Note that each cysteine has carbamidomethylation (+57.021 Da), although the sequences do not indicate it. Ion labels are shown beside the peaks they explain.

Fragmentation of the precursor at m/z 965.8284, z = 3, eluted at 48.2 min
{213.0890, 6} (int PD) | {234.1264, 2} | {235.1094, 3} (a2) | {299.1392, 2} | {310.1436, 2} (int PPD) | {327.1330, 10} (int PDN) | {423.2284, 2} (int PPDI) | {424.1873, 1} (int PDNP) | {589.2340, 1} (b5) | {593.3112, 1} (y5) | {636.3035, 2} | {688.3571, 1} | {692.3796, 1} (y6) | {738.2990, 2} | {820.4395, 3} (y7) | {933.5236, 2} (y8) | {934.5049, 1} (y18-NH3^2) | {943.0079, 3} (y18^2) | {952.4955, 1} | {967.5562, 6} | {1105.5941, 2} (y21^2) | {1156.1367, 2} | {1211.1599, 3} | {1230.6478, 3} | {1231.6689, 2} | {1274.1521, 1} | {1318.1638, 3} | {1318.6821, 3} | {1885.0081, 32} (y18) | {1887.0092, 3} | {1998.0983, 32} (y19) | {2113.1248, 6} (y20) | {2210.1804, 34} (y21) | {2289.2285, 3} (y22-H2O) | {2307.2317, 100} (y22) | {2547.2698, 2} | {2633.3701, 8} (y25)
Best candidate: N[Deamidated]FPDNPPDIPGGRSLSPAEIQVEAARF
ID confidence: likely, 70%
Not ruled out: NFPDN[Deamidated]PPDIPGGRSLSPAEIQVEAARF, unlikely, 10%
Localization is not certain.

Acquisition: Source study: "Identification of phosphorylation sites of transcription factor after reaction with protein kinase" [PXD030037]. Sample from Malus domestica. The sample: extract: in-gel chymotrypsin digest. Digestion: chymotrypsin. Instrument of acquisition: Q Exactive.